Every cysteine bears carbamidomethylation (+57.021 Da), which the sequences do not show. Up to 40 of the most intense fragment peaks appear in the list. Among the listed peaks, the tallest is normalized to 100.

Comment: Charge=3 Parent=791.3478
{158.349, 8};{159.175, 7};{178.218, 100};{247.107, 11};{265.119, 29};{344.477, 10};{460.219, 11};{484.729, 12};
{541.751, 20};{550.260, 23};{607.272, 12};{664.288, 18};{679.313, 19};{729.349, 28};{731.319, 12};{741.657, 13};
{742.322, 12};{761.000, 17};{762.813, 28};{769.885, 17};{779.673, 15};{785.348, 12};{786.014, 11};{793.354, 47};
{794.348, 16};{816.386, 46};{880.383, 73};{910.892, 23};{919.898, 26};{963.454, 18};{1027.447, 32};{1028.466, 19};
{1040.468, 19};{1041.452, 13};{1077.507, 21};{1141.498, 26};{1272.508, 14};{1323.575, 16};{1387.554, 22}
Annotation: y4 = 550.260, y5 = 679.313, y6 = 793.354, y7 = 880.383, y8 = 1027.447, y9 = 1141.498, y11 = 1387.554, y12++ = 762.813, y16++ = 1040.468, b4 = 664.288, y6-CH4SO = 729.349, y7-CH4SO = 816.386, y8-CH4SO = 963.454, y15-NH3++ = 910.892, b7-NH3++ = 484.729, b8-H2O++ = 541.751, b9-H2O++ = 607.272, a2 = 265.119, prec-H2O+++ = 785.348
Sequences that fit:
1) EYK[GG]EAIHDMNFSNEDM[Oxidation]IR	0.99
PTMs: a diglycine remnant of ubiquitin on K3 and oxidation on M16
Theoretical neutral mass: 2371.0209 Da
Cleavages seen: 10 of 17
Observed mass: 2371.022 Da
Stretches of unproven order: E1-Y2, K3-E4, A5-I6, D8-M9, D15-R18

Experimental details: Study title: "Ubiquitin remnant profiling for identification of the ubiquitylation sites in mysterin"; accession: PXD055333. The material is from Homo sapiens. The sample: strain: HEK293T; material: cells; genotype: mysterin RING finger and ATPase mutant (H4014N/K2426A/K2775A) overexpression; extract: K-ε-GG ubiquitin remnant peptide enrichment. Digestion protease: trypsin. Spectra were acquired by HCD fragmentation; the instrument was Orbitrap Fusion Lumos.